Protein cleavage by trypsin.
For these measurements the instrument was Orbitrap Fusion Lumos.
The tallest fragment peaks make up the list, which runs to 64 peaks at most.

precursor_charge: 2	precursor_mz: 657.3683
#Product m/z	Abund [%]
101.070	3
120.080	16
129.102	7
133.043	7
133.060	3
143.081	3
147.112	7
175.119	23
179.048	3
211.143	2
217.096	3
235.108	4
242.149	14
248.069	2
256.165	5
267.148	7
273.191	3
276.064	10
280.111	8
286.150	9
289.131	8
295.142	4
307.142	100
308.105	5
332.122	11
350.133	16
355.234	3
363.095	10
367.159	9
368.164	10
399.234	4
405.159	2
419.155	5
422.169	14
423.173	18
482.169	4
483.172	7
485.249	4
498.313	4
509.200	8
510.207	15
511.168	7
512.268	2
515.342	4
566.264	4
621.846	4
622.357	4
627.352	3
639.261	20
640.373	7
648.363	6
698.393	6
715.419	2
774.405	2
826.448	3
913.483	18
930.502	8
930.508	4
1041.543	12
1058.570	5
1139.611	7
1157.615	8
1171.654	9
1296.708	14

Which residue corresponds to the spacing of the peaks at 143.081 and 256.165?
That is a gap of 113.084, so it matches leucine or isoleucine (L/I) (residue mass 113.084).

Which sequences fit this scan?
AALQSQAEALRR [very high, 99%]

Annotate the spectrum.
mz,ion
175.12,y1+
515.34,y4+
715.42,y6+
930.51,y8+
1058.57,y9+
1171.65,y10+
621.85,y11++
143.08,b2+
256.17,b3+
1139.61,b11+
498.31,y4-NH3+
627.35,y5-NH3+
698.39,y6-NH3+
826.45,y7-NH3+
913.48,y8-NH3+
1041.54,y9-NH3+
648.36,prec-H2O++
101.07,Q immonium

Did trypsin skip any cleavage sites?
1 altogether: after R11.

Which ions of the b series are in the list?
b2, b3 and b11.

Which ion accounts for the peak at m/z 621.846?
The peak at m/z 621.846 is assigned to y11++, which represents the last 11 residues (ALQSQAEALRR), charge 2+.